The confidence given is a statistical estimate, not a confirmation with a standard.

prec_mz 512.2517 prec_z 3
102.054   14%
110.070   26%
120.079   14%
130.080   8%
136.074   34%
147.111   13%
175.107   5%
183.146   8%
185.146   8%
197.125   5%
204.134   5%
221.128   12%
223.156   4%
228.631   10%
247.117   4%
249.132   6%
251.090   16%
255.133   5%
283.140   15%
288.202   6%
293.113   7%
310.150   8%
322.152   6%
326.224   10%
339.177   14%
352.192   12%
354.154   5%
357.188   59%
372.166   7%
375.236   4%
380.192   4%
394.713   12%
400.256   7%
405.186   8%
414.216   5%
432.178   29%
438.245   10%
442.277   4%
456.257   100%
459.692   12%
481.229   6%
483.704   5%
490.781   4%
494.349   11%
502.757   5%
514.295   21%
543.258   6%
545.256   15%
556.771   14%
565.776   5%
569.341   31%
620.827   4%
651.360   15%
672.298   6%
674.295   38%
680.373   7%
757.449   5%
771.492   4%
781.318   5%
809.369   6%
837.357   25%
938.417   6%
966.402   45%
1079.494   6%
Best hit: unidentified
Measured neutral mass: 1533.733 Da

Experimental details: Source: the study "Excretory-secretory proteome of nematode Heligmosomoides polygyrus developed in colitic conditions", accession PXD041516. The analysed material came from Heligmosomoides polygyrus bakeri. The study compares the excretory-secretory proteins of Heligmosomoides polygyrus bakeri fourth-stage larvae, males and females, that developed in mice with dextran sulphate sodium-induced colitis or in untreated control mice. Larvae were collected six days after infection, cultured by sex, and their secreted proteins identified by LC-MS/MS. The sample: material: excretory-secretory products; time: L4 stage (6 days post infection). For digestion, trypsin was used. The experiment used LTQ Orbitrap Elite as its mass spectrometer.